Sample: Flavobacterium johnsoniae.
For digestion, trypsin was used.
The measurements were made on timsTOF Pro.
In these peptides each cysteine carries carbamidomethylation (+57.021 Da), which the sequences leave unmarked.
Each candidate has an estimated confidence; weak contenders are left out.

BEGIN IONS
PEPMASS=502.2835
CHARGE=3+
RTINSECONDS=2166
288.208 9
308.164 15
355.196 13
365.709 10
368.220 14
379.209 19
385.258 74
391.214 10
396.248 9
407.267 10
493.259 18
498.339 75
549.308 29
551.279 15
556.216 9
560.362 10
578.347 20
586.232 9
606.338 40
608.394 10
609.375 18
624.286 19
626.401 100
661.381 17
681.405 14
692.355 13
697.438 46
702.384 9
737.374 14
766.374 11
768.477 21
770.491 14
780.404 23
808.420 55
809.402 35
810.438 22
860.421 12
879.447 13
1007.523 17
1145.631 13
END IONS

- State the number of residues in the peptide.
  15 residues in total.

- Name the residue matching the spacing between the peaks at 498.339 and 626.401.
  The difference is 128.062, which corresponds to glutamine (Q), residue mass 128.059.

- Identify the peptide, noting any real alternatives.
  GIHAIGGMAAQIPIR
Reliability: confident, 99%
Could also be: none

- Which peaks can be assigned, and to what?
  626.401 (y5); 498.339 (y4); 385.258 (y3); 808.420 (b9); 697.438 (y6); 606.338 (b7); 549.308 (b6); 768.477 (y7); 578.347 (a7); 379.209 (b4); 609.375 (y5-NH3); 1007.523 (b11); 737.374 (b8); 879.447 (b10); 288.208 (y2)

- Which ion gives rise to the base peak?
  You are looking at y5 at m/z 626.401, which corresponds to the last 5 residues (QIPIR), charge 1+.

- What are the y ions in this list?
  y2, y3, y4, y5, y6 and y7.